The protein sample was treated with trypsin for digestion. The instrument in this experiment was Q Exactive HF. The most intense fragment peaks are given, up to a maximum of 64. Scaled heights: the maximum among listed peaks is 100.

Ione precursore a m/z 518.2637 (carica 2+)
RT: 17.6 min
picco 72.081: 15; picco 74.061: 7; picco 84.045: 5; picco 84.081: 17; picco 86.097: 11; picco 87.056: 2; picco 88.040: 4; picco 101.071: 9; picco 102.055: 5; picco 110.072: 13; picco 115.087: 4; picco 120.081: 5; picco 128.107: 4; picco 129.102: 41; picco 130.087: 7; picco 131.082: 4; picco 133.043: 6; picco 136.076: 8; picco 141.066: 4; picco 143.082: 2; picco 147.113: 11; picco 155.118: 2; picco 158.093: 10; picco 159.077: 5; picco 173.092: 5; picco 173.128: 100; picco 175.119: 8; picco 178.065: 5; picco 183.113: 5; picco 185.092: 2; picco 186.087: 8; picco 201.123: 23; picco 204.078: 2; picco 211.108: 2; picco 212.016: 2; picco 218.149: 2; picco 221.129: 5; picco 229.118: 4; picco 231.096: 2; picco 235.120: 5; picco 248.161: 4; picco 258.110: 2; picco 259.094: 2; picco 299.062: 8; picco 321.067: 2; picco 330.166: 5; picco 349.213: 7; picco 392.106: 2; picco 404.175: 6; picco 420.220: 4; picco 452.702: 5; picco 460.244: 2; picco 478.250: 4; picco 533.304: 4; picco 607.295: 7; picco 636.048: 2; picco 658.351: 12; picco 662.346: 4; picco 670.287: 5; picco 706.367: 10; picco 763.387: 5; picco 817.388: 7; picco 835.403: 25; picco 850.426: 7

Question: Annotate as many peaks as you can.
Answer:
- 72.081: immonium V
- 74.061: a1
- 84.045: immonium E-H2O
- 84.081: immonium K-NH3
- 102.055: immonium E
- 129.102: y1-H2O
- 130.087: y1-NH3
- 147.113: y1
- 173.128: a2
- 183.113: b2-H2O
- 201.123: b2
- 211.108: internal VE-H2O
- 229.118: internal VE
- 231.096: internal ET
- 248.161: y2
- 259.094: internal EE
- 330.166: b3
- 460.244: y4-H2O
- 478.250: y4
- 607.295: y5
- 706.367: y6
- 817.388: y7-H2O
- 835.403: y7

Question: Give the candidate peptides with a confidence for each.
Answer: TVEVEETTK
Confidence: 99%

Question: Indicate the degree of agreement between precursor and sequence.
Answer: The mass error is -0.3 ppm, as the calculated m/z is 518.2639.

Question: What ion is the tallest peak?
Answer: m/z: 173.128 | Ion: a2 | Description: the first 2 residues (TV), charge 1+, minus CO

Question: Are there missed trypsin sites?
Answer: Zero missed sites.